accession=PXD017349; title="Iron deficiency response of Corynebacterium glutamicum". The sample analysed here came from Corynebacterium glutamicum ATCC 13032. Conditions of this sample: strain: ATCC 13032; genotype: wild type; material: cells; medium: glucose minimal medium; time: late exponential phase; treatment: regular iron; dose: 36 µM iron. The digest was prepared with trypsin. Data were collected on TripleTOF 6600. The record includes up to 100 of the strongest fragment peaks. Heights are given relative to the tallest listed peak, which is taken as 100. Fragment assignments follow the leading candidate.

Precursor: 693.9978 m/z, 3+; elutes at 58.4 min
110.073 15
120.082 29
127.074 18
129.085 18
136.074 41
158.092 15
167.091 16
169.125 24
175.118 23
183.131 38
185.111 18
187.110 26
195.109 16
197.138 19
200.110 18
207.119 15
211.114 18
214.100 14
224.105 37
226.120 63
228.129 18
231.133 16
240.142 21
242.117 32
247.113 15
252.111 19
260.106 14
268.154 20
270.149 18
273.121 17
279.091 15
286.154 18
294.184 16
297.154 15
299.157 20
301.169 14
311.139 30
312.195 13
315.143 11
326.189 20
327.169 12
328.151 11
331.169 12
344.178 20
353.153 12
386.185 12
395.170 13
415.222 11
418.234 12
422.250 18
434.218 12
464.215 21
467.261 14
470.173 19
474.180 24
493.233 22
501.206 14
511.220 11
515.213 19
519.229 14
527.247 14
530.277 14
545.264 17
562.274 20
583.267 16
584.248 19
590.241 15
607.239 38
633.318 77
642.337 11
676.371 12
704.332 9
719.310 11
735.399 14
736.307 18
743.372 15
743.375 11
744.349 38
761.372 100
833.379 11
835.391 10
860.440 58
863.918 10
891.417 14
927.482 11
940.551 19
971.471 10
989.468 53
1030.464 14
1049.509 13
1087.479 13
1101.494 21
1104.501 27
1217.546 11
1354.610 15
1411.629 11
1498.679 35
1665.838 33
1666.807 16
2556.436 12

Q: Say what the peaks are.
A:
761.372  y6
633.318  y5
226.120  b3-H2O
860.440  y7
989.468  y8
136.074  immonium Y
607.239  int PSGSYD
744.349  y6-NH3
1498.679  y13
1104.501  y9
175.118  y1
562.274  y4
286.154  y2-NH3
1354.610  y11
158.092  y1-NH3
297.154  b4-H2O
467.261  b6-H2O
1087.479  y9-NH3
434.218  y3
1411.629  y12
971.471  y8-H2O

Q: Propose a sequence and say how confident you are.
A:
1. GSVAGLPSGSYDEVQAQMQR	99%